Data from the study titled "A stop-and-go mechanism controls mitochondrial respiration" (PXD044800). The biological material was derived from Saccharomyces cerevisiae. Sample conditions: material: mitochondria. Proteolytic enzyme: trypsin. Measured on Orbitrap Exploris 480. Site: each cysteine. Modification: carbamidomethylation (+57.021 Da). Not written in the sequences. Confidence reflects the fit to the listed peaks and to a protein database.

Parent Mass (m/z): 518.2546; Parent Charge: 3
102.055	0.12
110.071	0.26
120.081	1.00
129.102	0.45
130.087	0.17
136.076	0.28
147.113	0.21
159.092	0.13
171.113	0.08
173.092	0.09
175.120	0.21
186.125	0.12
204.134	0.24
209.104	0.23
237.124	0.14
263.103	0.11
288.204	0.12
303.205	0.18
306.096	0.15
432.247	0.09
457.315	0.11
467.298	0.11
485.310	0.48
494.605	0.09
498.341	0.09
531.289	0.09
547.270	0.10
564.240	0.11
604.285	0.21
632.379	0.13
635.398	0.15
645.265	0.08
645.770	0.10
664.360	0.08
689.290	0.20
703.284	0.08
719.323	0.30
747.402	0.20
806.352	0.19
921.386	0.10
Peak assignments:
y(1) +K	147.11
y(2) +G	204.13
y(3) +V	303.21
y(4) +E	432.25
y(5) +D	547.27
y(7) +N(+0.98)G	719.32
y(8) +S	806.35
y(9) +D	921.39
b(2) +KG	186.13
b(5) +ISV	485.31
b(6) +F	632.38
b(7) +D	747.40
y(1)-H2O	129.10
y(1)-NH3	130.09
b(5)-H2O	467.30
a(5)	457.32
internal GI	171.11
internal FD	263.10
imm(E)	102.06
imm(F)	120.08
Sequence: KGISVFDSN(+0.98)GDEVGK, probability 99%
PTMs: deamidation on N9; Error: +0.2 ppm; Explained intensity: 61%; Bonds covered: 10 of 14; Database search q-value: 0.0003; Protein: Sideroflexin FSF1 (FSF1, Q12029); Position in protein: 208-222; Residues the ladder does not order: K1-G2, I3-V5, N9-G10